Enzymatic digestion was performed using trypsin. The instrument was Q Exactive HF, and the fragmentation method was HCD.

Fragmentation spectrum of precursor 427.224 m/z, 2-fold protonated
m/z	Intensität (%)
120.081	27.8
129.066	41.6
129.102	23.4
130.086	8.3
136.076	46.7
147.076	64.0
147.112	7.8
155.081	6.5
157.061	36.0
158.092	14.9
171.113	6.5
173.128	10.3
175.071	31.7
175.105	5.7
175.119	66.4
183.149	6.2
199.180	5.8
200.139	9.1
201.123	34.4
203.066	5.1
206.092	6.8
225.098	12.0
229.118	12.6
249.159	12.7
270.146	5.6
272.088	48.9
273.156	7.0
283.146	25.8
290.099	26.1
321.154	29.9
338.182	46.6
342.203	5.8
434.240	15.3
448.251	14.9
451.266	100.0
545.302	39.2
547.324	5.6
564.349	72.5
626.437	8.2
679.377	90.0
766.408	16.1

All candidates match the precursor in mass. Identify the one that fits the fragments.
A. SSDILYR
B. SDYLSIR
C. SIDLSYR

Answer: A, SSDILYR. Count of matched b and y ions: 8 for A, 3 for B and 4 for C.

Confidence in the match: near certain, 99%
Fragment matches:
mz,ion
136.076,imm Y
147.076,a2
157.061,b2-H2O
158.092,y1-NH3
175.071,b2
175.119,y1
201.123,internal DI-CO
203.066,internal SD
229.118,internal DI
272.088,b3-H2O
290.099,b3
321.154,y2-NH3
338.182,y2
342.203,internal DIL
434.240,y3-NH3
451.266,y3
547.324,y4-NH3
564.349,y4
679.377,y5
766.408,y6